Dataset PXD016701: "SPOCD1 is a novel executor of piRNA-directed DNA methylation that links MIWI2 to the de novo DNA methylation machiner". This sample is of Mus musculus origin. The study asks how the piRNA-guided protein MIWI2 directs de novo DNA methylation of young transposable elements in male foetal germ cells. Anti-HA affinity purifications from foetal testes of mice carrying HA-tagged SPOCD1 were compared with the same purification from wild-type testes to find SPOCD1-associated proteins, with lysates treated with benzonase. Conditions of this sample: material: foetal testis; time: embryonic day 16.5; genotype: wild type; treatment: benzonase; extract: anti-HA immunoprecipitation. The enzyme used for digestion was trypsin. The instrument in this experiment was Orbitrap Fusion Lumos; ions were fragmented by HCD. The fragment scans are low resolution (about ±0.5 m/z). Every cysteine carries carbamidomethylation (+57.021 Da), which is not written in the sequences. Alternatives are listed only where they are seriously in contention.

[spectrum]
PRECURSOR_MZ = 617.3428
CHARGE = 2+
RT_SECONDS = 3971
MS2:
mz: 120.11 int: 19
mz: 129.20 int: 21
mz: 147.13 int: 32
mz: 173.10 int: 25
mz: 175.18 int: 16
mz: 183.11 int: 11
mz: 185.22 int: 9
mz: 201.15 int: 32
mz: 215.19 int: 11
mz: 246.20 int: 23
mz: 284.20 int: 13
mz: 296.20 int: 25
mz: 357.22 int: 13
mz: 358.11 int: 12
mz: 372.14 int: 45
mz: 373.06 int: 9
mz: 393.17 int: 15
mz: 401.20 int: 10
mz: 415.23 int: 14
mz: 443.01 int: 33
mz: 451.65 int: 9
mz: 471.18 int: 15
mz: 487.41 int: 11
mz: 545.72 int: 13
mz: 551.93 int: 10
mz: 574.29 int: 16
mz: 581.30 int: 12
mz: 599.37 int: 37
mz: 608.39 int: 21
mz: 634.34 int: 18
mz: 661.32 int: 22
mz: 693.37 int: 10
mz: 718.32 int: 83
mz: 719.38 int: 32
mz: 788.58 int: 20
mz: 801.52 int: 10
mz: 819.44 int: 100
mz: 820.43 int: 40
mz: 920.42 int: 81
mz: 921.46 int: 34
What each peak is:
173.10	a2
175.18	y1
183.11	b2-18
201.15	b2
246.20	y2
296.20	b3-18
357.22	y3-17
415.23	b4
487.41	y4
551.93	y11-18^2
574.29	y5
608.39	prec-18^2
661.32	y6
718.32	y7
719.38	y7 isotope
819.44	y8
820.43	y8 isotope
920.42	y9
921.46	y9 isotope
Matches:
1) LSLTTGSSIQAR [confident, 99%]
Mods: none
Calculated mass: 1232.6725 Da
Share of listed intensity explained: 62%
Backbone bonds with an ion: 9 of 11
Protein: Breast cancer anti-estrogen resistance protein 3 homolog (Bcar3, Q9QZK2)
Protein's organism: Mus musculus
Order not shown by the fragments: L1-S2, I9-Q10